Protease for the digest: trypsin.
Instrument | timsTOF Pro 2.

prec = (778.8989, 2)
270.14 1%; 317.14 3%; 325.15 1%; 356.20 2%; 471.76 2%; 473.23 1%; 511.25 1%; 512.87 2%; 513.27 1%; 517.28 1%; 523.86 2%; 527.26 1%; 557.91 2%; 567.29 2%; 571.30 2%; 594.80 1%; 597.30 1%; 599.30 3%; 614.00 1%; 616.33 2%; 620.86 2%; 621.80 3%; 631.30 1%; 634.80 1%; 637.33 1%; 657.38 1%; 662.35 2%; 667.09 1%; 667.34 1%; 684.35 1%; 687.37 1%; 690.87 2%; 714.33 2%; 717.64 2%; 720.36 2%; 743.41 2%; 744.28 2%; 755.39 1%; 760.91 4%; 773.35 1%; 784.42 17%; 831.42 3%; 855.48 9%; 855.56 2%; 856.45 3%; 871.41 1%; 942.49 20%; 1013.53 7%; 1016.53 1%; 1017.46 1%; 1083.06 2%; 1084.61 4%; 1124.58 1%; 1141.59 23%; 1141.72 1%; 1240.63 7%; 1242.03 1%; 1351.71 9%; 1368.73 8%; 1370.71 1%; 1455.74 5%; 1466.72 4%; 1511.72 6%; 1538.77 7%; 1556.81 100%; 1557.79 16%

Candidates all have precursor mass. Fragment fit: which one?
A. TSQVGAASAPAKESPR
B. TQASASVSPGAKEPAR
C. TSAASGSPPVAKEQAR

Select A (TSQVGAASAPAKESPR). Compare the matched b and y ions: 13 for A, 1 for B and 2 for C.

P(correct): 0.99
Fragment ions: y12 (1141.59), y9 (942.49), y7 (784.42), y14-17 (1351.71), y8 (855.48), y14 (1368.73), y10 (1013.53), y15 (1455.74), b3 (317.14), y5 (616.33), y12^2 (571.30), y9^2 (471.76), internal-PAKES (513.27), y6 (687.37), b7-18 (597.30), b5 (473.23), y12-17 (1124.58), b14-17^2 (634.80)